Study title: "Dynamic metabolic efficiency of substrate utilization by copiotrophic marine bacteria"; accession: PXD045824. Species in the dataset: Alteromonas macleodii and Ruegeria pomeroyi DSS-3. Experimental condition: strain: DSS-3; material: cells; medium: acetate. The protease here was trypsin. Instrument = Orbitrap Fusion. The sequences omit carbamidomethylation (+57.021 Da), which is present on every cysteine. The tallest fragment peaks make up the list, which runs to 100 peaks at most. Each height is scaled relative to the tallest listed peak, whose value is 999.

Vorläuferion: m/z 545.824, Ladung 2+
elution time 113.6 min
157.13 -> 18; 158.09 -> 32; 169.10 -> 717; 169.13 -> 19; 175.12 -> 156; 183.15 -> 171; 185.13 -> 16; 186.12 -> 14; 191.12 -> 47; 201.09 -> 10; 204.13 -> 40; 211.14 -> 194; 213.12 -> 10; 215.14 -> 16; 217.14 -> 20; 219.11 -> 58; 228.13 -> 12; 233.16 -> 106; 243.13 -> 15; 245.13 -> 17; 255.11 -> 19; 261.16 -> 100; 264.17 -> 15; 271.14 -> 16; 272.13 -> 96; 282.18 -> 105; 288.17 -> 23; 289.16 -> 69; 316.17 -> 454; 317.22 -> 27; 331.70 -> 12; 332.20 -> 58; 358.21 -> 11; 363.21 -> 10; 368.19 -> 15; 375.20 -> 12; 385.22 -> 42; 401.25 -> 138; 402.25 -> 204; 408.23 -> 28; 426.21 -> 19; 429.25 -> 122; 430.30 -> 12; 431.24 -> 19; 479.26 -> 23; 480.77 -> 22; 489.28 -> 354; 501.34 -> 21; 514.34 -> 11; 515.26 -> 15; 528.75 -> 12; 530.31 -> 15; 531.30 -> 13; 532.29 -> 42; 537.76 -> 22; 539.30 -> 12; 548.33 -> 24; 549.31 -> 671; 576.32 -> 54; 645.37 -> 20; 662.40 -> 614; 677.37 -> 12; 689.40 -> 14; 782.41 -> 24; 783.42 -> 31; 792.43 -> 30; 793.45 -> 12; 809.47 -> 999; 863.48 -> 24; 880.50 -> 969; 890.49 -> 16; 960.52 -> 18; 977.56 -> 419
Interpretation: IPAFLFINR
Match confidence: firm, 99%
Mods: none; Cleavages seen: 8 of 8; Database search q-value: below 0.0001; Protein match: Elongation factor G (SPO3533, Q5LMN0); Protein positions: 126-134; Species: Ruegeria pomeroyi; Observed mass: 1089.633 Da; Stretches of unproven order: none
Interpreted peaks:
y1-NH3	158.09
int. PA	169.10
y1	175.12
a2	183.15
int. AF-CO	191.12
b2	211.14
int. AF	219.11
int. IN	228.13
int. FL-CO	233.16
int. FL	261.16
b3-H2O	264.17
y2-NH3	272.13
b3	282.18
y2	289.16
int. PAF	316.17
y5++	331.70
int. AFL	332.20
int. FIN	375.20
y3-NH3	385.22
a4	401.25
y3	402.25
int. FLF	408.23
b4	429.25
int. AFLF	479.26
y8-NH3++	480.77
y8++	489.28
y4-H2O	531.30
y4-NH3	532.29
y4	549.31
int. PAFLF	576.32
y5-NH3	645.37
y5	662.40
b6	689.40
y6-NH3	792.43
y6	809.47
y7-NH3	863.48
y7	880.50
y8-NH3	960.52
y8	977.56